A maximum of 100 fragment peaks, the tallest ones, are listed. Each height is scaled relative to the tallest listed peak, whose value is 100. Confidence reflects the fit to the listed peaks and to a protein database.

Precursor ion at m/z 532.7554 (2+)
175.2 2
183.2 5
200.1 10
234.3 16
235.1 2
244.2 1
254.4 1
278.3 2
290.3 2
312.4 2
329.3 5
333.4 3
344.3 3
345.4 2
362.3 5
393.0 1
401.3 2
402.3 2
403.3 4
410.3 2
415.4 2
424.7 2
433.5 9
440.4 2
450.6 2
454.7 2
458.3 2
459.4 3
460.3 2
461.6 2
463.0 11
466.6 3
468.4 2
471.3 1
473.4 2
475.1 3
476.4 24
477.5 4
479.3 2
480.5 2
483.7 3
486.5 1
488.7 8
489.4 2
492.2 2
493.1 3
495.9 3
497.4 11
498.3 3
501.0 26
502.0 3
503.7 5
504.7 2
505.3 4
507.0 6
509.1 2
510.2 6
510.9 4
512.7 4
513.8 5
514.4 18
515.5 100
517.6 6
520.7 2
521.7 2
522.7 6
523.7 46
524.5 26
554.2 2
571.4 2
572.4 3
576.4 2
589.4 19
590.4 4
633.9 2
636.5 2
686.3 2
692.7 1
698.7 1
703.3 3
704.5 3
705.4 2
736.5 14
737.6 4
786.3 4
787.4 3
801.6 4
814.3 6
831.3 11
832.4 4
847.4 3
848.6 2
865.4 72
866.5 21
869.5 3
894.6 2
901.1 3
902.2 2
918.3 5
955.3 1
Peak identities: b2-17 = 183.2; b2 = 200.1; y2 = 234.3; b3 = 329.3; y3-18 = 344.3; y3 = 362.3; y7^2 = 433.5; y4 or b4 = 476.4; y8^2 = 497.4; parent-18^2 = 523.7; y5 or b5 = 589.4; b6-17 = 686.3; b6 = 703.3; y6 = 736.5; y6 iso1 = 737.6; b7 = 831.3; b7 iso1 = 832.4; y7-18 = 847.4; y7-18 iso1 = 848.6; y7 = 865.4; y7 iso1 = 866.5; b8 = 918.3
ID: AQEM[Oxidation]LNQSK [99%]
Molecular formula: C42H73N13O17S; Calculated mass: 1063.4968 Da; Mass error: -0.5 ppm; Bond coverage: 6 of 8; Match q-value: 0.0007; Order not fixed by the main ion series: M4-N6

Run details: Species in the dataset: Bathymodiolus thermophilus and Bathymodiolus azoricus. Proteins were digested with trypsin. MS2 resolution: low (0.5 m/z tolerance).